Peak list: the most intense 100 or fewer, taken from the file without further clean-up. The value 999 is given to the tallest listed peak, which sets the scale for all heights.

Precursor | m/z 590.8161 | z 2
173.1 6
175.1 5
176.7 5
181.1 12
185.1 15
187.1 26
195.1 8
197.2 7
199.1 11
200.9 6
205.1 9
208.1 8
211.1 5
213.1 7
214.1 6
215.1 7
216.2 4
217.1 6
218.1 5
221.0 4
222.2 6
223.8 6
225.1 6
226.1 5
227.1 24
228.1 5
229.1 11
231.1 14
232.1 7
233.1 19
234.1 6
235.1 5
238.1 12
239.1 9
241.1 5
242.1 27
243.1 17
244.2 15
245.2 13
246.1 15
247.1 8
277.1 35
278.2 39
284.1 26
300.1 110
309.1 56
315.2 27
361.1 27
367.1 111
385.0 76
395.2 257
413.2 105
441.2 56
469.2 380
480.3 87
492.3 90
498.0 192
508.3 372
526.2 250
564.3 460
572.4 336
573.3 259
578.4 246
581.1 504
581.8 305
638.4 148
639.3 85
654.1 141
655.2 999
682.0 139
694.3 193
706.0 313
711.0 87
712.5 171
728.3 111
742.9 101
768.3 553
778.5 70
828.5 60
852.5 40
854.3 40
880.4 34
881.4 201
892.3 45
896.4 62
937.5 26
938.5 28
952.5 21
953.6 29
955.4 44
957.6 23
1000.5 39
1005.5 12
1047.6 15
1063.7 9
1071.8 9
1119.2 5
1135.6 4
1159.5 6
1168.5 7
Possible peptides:
1) EGLLLWC[+57.0215]QR[+6.0201], 99%
PTMs: carbamidomethylation on C7 and a heavy SILAC label on R9 | Error: +0.9 ppm | Bond coverage: 7 of 8 | Observed mass: 1179.618 Da | Residues whose order the peaks leave open: E1-G2
Peak assignments:
187.1,b_2
300.1,b_3
309.1,y_2
395.2,b_4-H2O
413.2,b_4
441.2,y_6 2+
469.2,y_3
498.0,y_7 2+
508.3,b_5-H2O
526.2,b_5 or y_8 2+
581.8,prec-H2O 2+
655.2,y_4
694.3,b_6-H2O
712.5,b_6
768.3,y_5
854.3,b_7-H2O
881.4,y_6
1000.5,b_8

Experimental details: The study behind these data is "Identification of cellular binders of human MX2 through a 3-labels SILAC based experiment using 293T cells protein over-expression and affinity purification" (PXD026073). Material from Homo sapiens was analysed. Conditions of this sample: strain: 293T; material: cell lysate; extract: streptavidin affinity purification. Proteolysis: trypsin. Acquisition instrument: LTQ Orbitrap Velos. MS2 resolution: low (0.5 m/z tolerance).